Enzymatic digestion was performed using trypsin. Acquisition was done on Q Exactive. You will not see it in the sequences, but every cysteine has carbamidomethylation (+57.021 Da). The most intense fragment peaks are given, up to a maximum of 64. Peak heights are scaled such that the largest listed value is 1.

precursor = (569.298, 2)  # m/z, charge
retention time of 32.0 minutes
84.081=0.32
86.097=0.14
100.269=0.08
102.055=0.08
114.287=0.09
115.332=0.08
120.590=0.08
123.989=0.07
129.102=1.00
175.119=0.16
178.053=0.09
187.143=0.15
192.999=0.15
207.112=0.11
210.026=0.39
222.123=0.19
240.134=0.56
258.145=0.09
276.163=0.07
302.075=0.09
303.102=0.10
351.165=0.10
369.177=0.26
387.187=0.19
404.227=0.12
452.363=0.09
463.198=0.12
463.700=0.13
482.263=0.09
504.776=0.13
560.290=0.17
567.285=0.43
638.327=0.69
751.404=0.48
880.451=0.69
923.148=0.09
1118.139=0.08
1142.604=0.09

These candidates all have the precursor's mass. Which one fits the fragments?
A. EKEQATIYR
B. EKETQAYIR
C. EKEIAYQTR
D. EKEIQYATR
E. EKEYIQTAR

Answer: C (EKEIAYQTR). Ion matches (b and y): 6 for A, 6 for B, 10 for C, 8 for D and 6 for E.

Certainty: 99%
Annotation: 175.12 y1 | 276.16 y2 | 404.23 y3 | 567.29 y4 | 638.33 y5 | 751.40 y6 | 880.45 y7 | 504.78 y8 2+ | 258.15 b2 | 387.19 b3 | 240.13 b2-H2O | 369.18 b3-H2O | 482.26 b4-H2O | 102.06 a1 | 560.29 p-H2O 2+ | 84.08 Imm-K-NH3 | 86.10 Imm-L/I